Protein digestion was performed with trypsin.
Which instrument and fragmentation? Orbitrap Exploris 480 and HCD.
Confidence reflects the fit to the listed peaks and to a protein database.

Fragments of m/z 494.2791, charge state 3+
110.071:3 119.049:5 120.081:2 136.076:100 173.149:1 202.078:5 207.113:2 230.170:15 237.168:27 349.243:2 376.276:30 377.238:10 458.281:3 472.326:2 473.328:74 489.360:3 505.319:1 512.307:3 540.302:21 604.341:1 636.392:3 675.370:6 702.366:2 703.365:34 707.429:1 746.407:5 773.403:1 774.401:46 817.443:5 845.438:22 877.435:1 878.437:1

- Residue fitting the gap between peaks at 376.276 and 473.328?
  The peaks are 97.052 apart, matching proline (P) with residue mass 97.053.

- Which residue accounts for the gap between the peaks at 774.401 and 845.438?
  The residue matching the gap of 71.037 is alanine (A), residue mass 71.037.

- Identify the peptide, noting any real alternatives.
  (+229.16)-FYYAAYPK(+229.16)
Certainty: 99%

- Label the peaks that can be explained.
  * 120.08 = immonium F
* 136.08 = immonium Y
* 230.17 = tag ion
* 237.17 = y2^2+
* 349.24 = a1
* 376.28 = y1
* 377.24 = b1
* 473.33 = y2
* 512.31 = a2
* 540.30 = b2
* 636.39 = y3
* 675.37 = a3
* 703.37 = b3
* 707.43 = y4
* 746.41 = a4
* 774.40 = b4
* 817.44 = a5
* 845.44 = b5

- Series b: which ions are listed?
  b1, b2, b3, b4 and b5.

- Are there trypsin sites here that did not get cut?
  None.

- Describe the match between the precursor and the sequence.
  The calculated value is m/z 494.2795, and the resulting error is -0.9 ppm.